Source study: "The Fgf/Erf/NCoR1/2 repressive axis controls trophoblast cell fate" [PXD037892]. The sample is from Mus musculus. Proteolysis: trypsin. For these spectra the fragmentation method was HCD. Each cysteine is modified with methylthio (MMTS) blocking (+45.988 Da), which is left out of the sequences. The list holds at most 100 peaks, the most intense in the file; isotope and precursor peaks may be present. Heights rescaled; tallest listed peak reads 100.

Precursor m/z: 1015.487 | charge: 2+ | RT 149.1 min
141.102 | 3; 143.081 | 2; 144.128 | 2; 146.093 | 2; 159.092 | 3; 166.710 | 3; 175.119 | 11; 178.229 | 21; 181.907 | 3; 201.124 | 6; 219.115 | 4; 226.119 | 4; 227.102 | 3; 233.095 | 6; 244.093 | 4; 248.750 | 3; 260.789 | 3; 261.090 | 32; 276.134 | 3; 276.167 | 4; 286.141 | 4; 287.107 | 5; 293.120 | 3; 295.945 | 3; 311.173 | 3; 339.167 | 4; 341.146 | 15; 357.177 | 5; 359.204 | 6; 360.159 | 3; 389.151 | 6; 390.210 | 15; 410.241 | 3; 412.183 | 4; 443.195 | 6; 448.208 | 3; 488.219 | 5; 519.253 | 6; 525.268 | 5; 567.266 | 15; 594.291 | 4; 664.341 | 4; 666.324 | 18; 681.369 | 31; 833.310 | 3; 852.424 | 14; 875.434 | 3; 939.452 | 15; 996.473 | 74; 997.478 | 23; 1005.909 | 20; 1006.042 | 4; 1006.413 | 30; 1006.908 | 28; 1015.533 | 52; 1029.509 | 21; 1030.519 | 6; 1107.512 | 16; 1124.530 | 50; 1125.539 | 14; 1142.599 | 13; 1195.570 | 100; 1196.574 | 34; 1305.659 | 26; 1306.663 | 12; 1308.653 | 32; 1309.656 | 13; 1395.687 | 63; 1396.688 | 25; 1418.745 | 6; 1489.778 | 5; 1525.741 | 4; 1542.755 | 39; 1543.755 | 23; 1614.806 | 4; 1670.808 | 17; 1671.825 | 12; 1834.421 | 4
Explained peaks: 1195.570 y11, 996.473 y9, 1395.687 y13, 1124.530 y10, 1542.755 y14, 1196.574 y11 isotope, 1308.653 y12, 261.090 b2, 1396.688 y13 isotope, 997.478 y9 isotope, 1543.755 y14 isotope, 666.324 y5, 1670.808 y16, 1107.512 y10-NH3, 939.452 y8, 390.210 y3, 852.424 y7, 1125.539 y10 isotope, 1309.656 y12 isotope, 1671.825 y16 isotope, 175.119 y1, 233.095 a2, 519.253 y4, 201.124 SL internal, 488.219 b5, 357.177 EVGA internal, 276.167 y2, 1525.741 y14-NH3, 286.141 EVG internal, 219.115 AF internal, 244.093 EN internal, 360.159 b3, 276.134 GAF internal
Matches:
1. MEVGAFSLAQGSSVFENTR - 99%
Modified residues: none
Chemical formula: C87H136N24O30S
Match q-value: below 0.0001
Protein's organism: Mus musculus
Observed mass: 2028.959 Da
Order taken from the database: M1-E2, G4-A5, S13-V14